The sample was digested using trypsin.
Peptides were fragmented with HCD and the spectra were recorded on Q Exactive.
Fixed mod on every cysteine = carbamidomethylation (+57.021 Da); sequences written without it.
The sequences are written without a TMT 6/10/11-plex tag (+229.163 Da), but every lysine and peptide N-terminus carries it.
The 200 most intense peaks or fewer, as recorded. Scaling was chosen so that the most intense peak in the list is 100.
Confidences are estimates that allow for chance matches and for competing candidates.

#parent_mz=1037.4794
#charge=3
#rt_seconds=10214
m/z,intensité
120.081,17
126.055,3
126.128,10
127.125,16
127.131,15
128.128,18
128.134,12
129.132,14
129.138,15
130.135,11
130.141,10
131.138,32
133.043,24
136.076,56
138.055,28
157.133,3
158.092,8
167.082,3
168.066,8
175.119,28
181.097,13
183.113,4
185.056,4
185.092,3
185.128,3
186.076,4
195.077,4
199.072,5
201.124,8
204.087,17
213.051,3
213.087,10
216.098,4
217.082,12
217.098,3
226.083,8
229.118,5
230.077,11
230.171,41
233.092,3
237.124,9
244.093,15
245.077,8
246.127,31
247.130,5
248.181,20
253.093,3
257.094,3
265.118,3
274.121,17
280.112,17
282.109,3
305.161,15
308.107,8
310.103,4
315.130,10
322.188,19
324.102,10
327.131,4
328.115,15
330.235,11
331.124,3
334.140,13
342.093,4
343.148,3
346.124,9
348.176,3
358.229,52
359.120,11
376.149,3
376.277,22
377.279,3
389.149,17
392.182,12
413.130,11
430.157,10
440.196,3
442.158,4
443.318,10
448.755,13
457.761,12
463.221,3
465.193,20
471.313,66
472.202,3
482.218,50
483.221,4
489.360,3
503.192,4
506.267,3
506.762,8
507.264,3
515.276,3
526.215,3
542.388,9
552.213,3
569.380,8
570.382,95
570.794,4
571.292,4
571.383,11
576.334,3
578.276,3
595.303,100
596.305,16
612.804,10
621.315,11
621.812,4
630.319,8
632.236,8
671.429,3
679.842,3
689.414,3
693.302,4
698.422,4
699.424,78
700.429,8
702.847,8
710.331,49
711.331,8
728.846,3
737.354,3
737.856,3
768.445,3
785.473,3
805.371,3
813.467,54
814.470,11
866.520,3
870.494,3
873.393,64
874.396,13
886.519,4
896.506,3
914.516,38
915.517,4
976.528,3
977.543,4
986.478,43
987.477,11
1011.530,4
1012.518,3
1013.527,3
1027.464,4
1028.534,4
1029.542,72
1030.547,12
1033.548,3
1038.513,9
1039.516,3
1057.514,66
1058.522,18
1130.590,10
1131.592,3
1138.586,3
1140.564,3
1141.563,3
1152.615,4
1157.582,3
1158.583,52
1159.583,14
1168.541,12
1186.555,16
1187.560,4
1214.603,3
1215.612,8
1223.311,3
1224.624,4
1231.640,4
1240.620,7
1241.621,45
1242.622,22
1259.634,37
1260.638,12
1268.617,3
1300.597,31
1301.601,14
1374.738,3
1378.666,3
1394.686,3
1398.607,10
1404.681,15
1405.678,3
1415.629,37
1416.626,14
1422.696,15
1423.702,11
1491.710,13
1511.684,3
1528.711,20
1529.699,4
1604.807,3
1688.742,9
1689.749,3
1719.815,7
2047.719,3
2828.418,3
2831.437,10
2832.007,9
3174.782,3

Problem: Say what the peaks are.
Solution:
175.119	y1 +R
322.188	y2 +F
482.218	y3 +C
595.303	y4 +I
710.331	y5 +D
873.393	y6 +Y
986.478	y7 +L
1057.514	y8 +A
1186.555	y9 +E
1300.597	y10 +N
1415.629	y11 +D
1528.711	y12 +I
1688.742	y13 +C
358.229	b1 +Q
471.313	b2 +L
570.382	b3 +V
699.424	b4 +E
813.467	b5 +N
914.516	b6 +T
1029.542	b7 +D
1158.583	b8 +E
1259.634	b9 +T
1422.696	b10 +Y
158.092	y1-NH3
305.161	y2-NH3
465.193	y3-NH3
578.276	y4-NH3
693.302	y5-NH3
1168.541	y9-H2O
1398.607	y11-NH3
1511.684	y12-NH3
896.506	b6-H2O
1011.530	b7-H2O
1012.518	b7-NH3
1140.564	b8-H2O
1141.563	b8-NH3
1241.621	b9-H2O
1404.681	b10-H2O
330.235	a1
443.318	a2
542.388	a3
671.429	a4
785.473	a5
886.519	a6
1130.590	a8
1231.640	a9
157.133	internal AL-CO
185.128	internal AL
199.072	internal TD-H2O
201.124	internal VE-CO
216.098	internal NT
217.082	internal TD
226.083	internal EN-H2O
229.118	internal VE
230.077	internal DN
237.124	internal TY-CO
244.093	internal EN
245.077	internal DE
246.127	internal CI-CO
265.118	internal TY
274.121	internal CI
280.112	internal CF-CO
308.107	internal CF
315.130	internal NEA
324.102	internal YC
328.115	internal TDE-H2O
331.124	internal NTD
346.124	internal TDE
359.120	internal DNE
389.149	internal CID
392.182	internal LYD
430.157	internal DNEA
463.221	internal ALYD
472.202	internal IDNE
503.192	internal CIDN
552.213	internal YCID
120.081	immonium F
133.043	immonium C(cam)
136.076	immonium Y
230.171	cleaved tag
126.128	reporter ion
127.125	reporter ion
127.131	reporter ion
128.128	reporter ion
128.134	reporter ion
129.132	reporter ion
129.138	reporter ion
130.135	reporter ion
130.141	reporter ion
131.138	reporter ion
247.130	internal CI-CO M+1
483.221	y3 M+1
571.383	b3 M+1
596.305	y4 M+1
700.429	b4 M+1
711.331	y5 M+1
814.470	b5 M+1
874.396	y6 M+1
915.517	b6 M+1
987.477	y7 M+1
1013.527	b7-NH3 M+1
1030.547	b7 M+1
1058.522	y8 M+1
1131.592	a8 M+1
1159.583	b8 M+1
1187.560	y9 M+1
1242.622	b9-H2O M+1
1260.638	b9 M+1
1301.601	y10 M+1
1405.678	b10-H2O M+1
1416.626	y11 M+1
1423.702	b10 M+1
1689.749	y13 M+1

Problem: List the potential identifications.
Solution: QLVENTDETYCIDNEALYDICFR
Conf.: firm, 99%
Other candidates: none found